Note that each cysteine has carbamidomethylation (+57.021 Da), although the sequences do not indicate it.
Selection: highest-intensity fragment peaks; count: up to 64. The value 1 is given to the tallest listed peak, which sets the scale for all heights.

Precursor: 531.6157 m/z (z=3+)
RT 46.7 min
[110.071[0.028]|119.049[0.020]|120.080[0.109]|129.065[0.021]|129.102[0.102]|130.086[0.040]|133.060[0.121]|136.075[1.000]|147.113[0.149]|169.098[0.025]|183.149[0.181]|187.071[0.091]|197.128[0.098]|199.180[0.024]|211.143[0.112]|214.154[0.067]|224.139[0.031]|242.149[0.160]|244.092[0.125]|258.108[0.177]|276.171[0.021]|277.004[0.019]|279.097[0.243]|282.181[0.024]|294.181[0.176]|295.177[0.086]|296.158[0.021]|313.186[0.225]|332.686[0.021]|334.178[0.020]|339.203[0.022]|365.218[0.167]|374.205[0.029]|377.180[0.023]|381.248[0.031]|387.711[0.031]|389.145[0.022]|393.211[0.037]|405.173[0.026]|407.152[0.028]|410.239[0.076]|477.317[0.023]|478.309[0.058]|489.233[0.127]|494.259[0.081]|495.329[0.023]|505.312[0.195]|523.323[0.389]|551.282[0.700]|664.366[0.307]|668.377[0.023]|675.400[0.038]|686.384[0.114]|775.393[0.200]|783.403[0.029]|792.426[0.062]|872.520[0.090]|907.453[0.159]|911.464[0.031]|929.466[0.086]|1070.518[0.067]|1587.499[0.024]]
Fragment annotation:
- Y immonium, 136.075
- y(5), 551.282
- b(5), 523.323
- y(6), 664.366
- int. YD, 279.097
- b(3), 313.186
- y(7)-17, 775.393
- b(5)-18, 505.312
- int. PI-28, 183.149
- int. GEA, 258.108
- y(2), 294.181
- y(3), 365.218
- b(2), 242.149
- y(8), 907.453
- y(1), 147.113
- int. PIYD, 489.233
- int. DQ, 244.092
- b(6), 686.384
- int. PI, 211.143
- F immonium, 120.080
- y(1)-18, 129.102
- int. GE, 187.071
- b(8), 929.466
- b(3)-18, 295.177
- y(4), 494.259
- b(4), 410.239
- y(9), 1070.518
- a(2), 214.154
- y(7), 792.426
- y(1)-17, 130.086
- b(4)-17, 393.211
- b(8)-18, 911.464
- b(2)-18, 224.139
- y(7)-18^2, 387.711
- b(7)-18, 783.403
- int. PIY, 374.205
- int. YDQ, 407.152
- int. GEAF, 405.173
- int. AP, 169.098
- int. LAP, 282.181
- a(5), 495.329
- b(6)-18, 668.377
- y(6)^2, 332.686
- b(3)-17, 296.158
- y(2)-18, 276.171
Candidate: QLAPIYDQLGEAFK, high
PTMs: none | Molecular formula: C74H113N17O22 | Calculated monoisotopic mass: 1591.8246 Da | Matched intensity: 90% | Bond coverage: 12 of 13 | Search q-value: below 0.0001 | Protein: Protein disulfide-isomerase (NEZAVI_LOCUS9495, A0A9P0HDX3) | Protein positions: 403-416 | Neutral mass: 1591.825 Da | Stretches of unproven order: Q1-L2

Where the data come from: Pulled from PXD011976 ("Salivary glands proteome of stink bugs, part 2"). Species of origin: Nezara viridula. Sample details: material: salivary glands; sex and stage: mature female; extract: soluble protein extract, trypsin digest. enzyme=trypsin. Acquisition was done on Q Exactive Plus.